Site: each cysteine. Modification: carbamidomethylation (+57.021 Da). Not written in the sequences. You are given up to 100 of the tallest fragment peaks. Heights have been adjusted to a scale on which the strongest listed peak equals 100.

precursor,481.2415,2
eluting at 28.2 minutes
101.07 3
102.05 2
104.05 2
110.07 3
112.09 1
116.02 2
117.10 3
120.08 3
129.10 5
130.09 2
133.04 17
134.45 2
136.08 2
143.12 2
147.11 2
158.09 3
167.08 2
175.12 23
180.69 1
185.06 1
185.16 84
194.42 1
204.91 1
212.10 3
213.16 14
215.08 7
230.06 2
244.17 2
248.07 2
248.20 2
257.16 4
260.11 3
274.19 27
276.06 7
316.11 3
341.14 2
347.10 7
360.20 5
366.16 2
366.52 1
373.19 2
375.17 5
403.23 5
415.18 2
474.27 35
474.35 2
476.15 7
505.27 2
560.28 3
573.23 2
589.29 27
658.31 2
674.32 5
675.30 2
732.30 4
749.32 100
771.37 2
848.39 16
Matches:
1) LVCDAEVR (confidence 99%)
Chemical formula: C39H68N12O14S; Monoisotopic mass: 960.4699 Da; Bonds covered: 7 of 7; Organism: Cupriavidus metallidurans; Neutral mass: 960.468 Da
Peaks accounted for: 102.05 [imm(E)] | 112.09 [imm(R-NH3)] | 133.04 [imm(C(cam))] | 158.09 [y1-NH3] | 175.12 [y1] | 185.16 [a2] | 213.16 [b2] | 248.07 [CD-CO internal] | 257.16 [y2-NH3] | 260.11 [VC internal] | 274.19 [y2] | 276.06 [CD internal] | 316.11 [DAE internal] | 347.10 [CDA internal] | 366.16 [y6-H2O++] | 373.19 [b3] | 375.17 [y6++] | 403.23 [y3] | 415.18 [DAEV internal] | 474.27 [y4] | 476.15 [CDAE internal] | 589.29 [y5] | 732.30 [y6-NH3] | 749.32 [y6] | 848.39 [y7]

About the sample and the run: Species sampled: Cupriavidus metallidurans CH34. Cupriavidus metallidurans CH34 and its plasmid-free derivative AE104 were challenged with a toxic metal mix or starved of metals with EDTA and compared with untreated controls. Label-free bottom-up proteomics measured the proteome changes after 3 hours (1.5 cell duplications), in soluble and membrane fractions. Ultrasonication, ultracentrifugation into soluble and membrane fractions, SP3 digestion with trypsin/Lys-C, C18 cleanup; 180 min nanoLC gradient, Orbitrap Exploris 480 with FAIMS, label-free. Recorded for this sample: medium: Tris-buffered mineral salt medium with sodium gluconate. Proteolysis: trypsin. Mass spectrometer: Orbitrap Exploris 480. Fragmentation method: HCD.